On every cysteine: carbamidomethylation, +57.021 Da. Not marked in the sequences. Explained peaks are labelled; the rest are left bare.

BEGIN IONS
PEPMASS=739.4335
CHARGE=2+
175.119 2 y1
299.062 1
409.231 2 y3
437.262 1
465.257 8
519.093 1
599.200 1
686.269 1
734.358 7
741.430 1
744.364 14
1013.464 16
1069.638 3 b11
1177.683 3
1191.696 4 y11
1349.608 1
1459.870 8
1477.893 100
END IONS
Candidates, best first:
#1 KSAPSTGGVK(me)K(me)PHR (very low)
#2 K(me)SAPSTGGVK(me)KPHR (very low)
#3 K(me)SAPSTGGVKK(me)PHR (very low)
Precursor neutral mass: 1476.852 Da

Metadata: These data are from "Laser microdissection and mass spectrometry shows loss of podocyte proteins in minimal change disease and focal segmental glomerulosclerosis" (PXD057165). Biological source: Homo sapiens. Conditions of this sample: material: kidney glomeruli (laser-microdissected, FFPE biopsy); clinical group: membranous nephropathy. For digestion, trypsin was used. The instrument in this experiment was Q Exactive.